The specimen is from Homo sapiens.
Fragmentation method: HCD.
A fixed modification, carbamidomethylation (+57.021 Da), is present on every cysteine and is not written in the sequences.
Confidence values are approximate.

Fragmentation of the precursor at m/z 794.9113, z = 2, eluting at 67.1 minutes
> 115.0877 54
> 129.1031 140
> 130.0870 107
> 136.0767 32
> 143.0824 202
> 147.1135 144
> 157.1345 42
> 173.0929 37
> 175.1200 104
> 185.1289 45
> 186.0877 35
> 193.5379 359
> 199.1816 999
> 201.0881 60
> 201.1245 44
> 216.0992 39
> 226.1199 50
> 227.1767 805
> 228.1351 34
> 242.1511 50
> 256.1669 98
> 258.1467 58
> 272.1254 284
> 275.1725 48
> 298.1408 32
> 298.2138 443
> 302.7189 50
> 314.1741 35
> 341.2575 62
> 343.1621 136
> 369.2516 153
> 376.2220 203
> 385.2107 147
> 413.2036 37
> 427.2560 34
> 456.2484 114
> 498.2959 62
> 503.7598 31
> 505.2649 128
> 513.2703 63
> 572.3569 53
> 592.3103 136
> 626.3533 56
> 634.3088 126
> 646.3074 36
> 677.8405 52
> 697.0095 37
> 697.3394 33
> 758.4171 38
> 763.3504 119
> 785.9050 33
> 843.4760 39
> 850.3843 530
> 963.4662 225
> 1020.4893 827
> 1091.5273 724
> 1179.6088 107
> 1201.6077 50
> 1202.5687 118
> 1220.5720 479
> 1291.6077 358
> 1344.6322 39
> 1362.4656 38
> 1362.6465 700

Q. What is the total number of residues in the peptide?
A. It has 15 residues.

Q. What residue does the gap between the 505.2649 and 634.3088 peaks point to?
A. The spacing comes out at 129.0439. That corresponds to glutamate (E), residue mass 129.0426.

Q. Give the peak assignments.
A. internal-AA-28 115.0877; y1-18 129.1031; y1-17 130.0870; internal-AA 143.0824; y1 147.1135; internal-IA-28 157.1345; internal-AE-28 173.0929; internal-IA 185.1289; a2 199.1816; internal-AE 201.0881; internal-LS 201.1245; b2 227.1767; internal-AGL 242.1511; internal-IAA 256.1669; y2-17 258.1467; internal-AAE 272.1254; y2 275.1725; b3 298.2138; a4 341.2575; internal-AAEA 343.1621; b4 369.2516; y3 376.2220; internal-IAAE 385.2107; b5 498.2959; y4 505.2649; b7 626.3533; y5 634.3088; y12^2 646.3074; y6 763.3504; prec-18^2 785.9050; y7 850.3843; y8 963.4662; y9 1020.4893; y10 1091.5273; y11-18 1202.5687; y11 1220.5720; y12 1291.6077; y13-18 1344.6322; y13 1362.6465

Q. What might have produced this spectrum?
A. LIAAEAGLSEEETQK
Reliability: very strong
Other contenders: n/a

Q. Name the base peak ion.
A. The peak at m/z 199.1816 is a2: the first 2 residues (LI), charge 1+, minus CO.

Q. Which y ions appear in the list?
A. y1, y2, y3, y4, y5, y6, y7, y8, y9, y10, y11, y12 and y13.

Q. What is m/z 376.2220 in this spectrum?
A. m/z 376.2220 is y3: the last 3 residues (TQK), charge 1+.

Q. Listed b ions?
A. b2, b3, b4, b5 and b7.